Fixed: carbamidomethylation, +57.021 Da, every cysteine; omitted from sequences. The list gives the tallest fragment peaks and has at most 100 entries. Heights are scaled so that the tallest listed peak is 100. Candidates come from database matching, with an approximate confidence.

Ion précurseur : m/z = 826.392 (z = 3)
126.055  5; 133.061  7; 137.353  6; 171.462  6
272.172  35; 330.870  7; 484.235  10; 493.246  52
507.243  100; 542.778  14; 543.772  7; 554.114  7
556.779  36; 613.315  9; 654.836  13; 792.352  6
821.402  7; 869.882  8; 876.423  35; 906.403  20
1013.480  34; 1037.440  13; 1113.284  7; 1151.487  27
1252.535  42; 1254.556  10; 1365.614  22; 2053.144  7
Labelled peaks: 272.172 -> y2; 507.243 -> b8++; 556.779 -> b9++; 613.315 -> b10++; 654.836 -> b11-H2O++; 792.352 -> y6; 876.423 -> b7; 906.403 -> y7; 1013.480 -> b8; 1037.440 -> y8; 1151.487 -> y9; 1252.535 -> y10; 1365.614 -> y11
Proposed peptide: DQTIRFDHVITNMNNNYEPR (confidence 0.90)
Modifications: none; Molecular formula: C105H161N33O35S; Theoretical neutral mass: 2476.1554 Da; Cleavages seen: 9 of 19; Protein match: Complement C1q subcomponent subunit B (C1QB, P02746); Taxon: Homo sapiens; Residues whose order the peaks leave open: D1-D7, N15-E18, P19-R20

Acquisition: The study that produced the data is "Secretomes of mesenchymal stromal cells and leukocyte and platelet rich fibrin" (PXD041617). Organism of origin: Homo sapiens. Conditioned media (48 h supplement-free culture or L-PRF), 3 kDa ultrafiltration, BCA assay, 10 µg protein trypsin digested; 0.5 µg peptides on Ultimate 3000 nano-LC with Orbitrap Exploris 480, label-free quantitation. Conditions of this sample: material: L-PRF conditioned medium; extract: conditioned medium, 3 kDa ultrafiltration. Digestion enzyme: trypsin. Fragment ions were generated by HCD.